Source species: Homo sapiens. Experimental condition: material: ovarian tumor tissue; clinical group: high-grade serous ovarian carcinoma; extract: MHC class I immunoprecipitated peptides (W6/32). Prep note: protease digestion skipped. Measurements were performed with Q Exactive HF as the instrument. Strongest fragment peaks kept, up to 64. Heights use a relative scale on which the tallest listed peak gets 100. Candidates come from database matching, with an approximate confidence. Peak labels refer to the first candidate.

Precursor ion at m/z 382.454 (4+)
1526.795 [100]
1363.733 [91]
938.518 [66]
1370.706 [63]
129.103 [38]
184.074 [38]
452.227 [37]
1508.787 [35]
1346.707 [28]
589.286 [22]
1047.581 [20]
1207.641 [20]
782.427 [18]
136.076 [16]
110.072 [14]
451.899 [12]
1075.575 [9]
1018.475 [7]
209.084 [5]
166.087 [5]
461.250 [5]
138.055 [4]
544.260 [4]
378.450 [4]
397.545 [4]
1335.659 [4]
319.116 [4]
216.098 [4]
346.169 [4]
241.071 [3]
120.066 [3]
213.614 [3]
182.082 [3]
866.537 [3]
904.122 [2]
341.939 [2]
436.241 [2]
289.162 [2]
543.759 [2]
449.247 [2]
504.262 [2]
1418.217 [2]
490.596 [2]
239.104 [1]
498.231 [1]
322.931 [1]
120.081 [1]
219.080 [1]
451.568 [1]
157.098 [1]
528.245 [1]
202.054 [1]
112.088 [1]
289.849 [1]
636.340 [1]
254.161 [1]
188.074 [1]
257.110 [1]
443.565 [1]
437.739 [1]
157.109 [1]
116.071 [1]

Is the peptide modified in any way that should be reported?
None to report.

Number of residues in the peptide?
Peptide length = 13 residues.

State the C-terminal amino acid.
Tyrosine [Y].

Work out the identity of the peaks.
182.082 = y(1); 239.104 = y(2); 452.227 = y(4); 589.286 = y(5); 543.759 = y(9)++; 1370.706 = y(11); 490.596 = y(12)+++; 157.098 = b(2); 938.518 = b(8); 1075.575 = b(9); 449.247 = b(12)+++; 461.250 = b(8)-NH3++; 636.340 = b(11)-NH3++; 129.103 = a(2); 1047.581 = a(9); 1526.795 = prec; 498.231 = PRED internal; 110.072 = imm(H); 112.088 = imm(R-NH3); 136.076 = imm(Y)

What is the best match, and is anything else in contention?
GVKRPREDHGRGY
P(correct): 0.99